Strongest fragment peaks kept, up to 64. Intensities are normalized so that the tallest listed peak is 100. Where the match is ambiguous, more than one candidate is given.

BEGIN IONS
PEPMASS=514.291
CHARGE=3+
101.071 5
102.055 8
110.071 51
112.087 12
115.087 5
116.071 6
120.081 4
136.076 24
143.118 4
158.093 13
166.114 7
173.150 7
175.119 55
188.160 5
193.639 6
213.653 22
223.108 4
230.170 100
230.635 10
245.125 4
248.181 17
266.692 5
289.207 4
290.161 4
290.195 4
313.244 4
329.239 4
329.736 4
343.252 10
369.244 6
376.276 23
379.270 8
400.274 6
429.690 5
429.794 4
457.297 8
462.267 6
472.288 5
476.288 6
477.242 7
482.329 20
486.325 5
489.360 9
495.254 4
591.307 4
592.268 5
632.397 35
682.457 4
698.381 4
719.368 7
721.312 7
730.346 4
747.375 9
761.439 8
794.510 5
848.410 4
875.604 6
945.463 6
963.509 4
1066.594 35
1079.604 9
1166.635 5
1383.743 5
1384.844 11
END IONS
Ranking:
#1 [TMT6plex]-RLPPEQESLSR: 99%
Elemental formula: C63[13C]4H114N19[15N]O21
Explained intensity: 38%
Backbone bonds with an ion: 8 of 10
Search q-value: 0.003
Taxon: Homo sapiens
Neutral mass: 1539.851 Da
Stretches of unproven order: L2-P3, L9-S10
Interpreted peaks:
101.071  imm(Q)
102.055  imm(E)
112.087  imm(R-NH3)
158.093  y1-NH3
175.119  y1
193.639  b1(2+)
230.170  whole tag
245.125  y2-NH3
290.195  b3-NH3(2+)
462.267  y4
482.329  b2-NH3
591.307  y5
719.368  y6
848.410  y7
945.463  y8
1079.604  b7
1166.635  b8

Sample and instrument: Biological source: Homo sapiens. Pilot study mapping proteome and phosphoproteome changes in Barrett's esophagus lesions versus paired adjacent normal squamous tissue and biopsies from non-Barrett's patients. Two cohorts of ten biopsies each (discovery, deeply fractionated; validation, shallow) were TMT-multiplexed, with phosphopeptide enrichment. The protease used was trypsin. Mass spectrometer: Q Exactive HF-X. Charge deconvolution was applied to those fragments whose charge was readable.